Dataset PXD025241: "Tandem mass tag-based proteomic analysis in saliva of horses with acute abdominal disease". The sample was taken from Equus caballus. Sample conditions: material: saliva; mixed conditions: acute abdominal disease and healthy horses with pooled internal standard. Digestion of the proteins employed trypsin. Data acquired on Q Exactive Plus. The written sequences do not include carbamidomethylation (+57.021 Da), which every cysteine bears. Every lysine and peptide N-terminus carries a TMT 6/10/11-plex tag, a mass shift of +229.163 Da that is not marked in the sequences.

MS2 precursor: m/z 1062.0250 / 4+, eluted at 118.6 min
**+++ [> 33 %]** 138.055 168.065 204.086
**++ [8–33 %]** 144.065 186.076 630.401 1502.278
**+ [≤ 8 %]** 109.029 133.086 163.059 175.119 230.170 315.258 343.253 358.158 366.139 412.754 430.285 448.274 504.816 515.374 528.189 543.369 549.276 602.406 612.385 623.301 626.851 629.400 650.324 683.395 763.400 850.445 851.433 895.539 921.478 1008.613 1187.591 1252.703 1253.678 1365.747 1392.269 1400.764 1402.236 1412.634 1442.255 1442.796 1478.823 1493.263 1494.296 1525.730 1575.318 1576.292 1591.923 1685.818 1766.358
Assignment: LSLSPPAIEDLLLSSN(+1444.53)ASLTCTLR
Estimated probability: 0.90
Next best: none close
Modifications: an N-glycan of composition HexNAc4Hex3Fuc1 on N16
Theoretical neutral mass: 4244.0594 Da
Precursor mass error: +2.7 ppm
Explained intensity: 86%
Cleavages seen: 14 of 23
Residues the ladder does not order: P5-A7, E9-D10, S14-N16, C21-L23
Marked peaks: y1 +R = 175.119, y4 +CTL = 549.276, y5 +T = 650.324, y6 +L = 763.400, y7 +S = 850.445, y8 +A = 921.478, b1 +L = 343.253, b2 +S = 430.285, b3 +L = 543.369, b4 +S = 630.401, b7 +PPA = 895.539, b8 +I = 1008.613, b10 +ED = 1252.703, b13 +LLL = 1591.923, b4-H2O = 612.385, a1 = 315.258, a3 = 515.374, a4 = 602.406, HexNAc fragment = 138.055, HexNAc fragment = 144.065, HexNAc-2H2O = 168.065, HexNAc-H2O = 186.076, HexNAc = 204.086, HexHexNAc = 366.139, Hex2HexNAc = 528.189, Y0^2 = 1400.764, Y1+Fuc^2 = 1575.318, int(IED) = 358.158, int(PPAIED) = 623.301, intact tag = 230.170